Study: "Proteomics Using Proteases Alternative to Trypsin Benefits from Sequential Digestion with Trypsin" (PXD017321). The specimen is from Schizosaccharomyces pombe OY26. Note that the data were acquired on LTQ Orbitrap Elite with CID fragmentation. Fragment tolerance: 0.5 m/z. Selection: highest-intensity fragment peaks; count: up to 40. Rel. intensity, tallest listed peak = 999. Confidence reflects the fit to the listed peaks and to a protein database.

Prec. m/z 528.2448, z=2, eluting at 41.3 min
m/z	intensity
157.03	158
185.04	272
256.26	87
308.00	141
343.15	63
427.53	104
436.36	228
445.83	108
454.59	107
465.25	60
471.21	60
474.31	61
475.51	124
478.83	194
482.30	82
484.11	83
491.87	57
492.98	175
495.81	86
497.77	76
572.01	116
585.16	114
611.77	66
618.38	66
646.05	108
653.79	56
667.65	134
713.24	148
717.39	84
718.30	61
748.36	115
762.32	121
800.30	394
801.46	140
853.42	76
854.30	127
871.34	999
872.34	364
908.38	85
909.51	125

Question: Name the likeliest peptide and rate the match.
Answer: ALASKYNC(cam)E (confidence 0.99)

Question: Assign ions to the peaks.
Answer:
mz,ion
871.34,y7+
800.30,y6+
872.34,y7+ iso1
185.04,b2+
436.36,y7++
492.98,y8++
157.03,a2+
713.24,y5+
308.00,y2+
801.46,y6+ iso1
854.30,y7-NH3+
748.36,b7+
585.16,y4+
256.26,b3+
908.38,b8+
853.42,y7-H2O+
343.15,b4+
471.21,b5+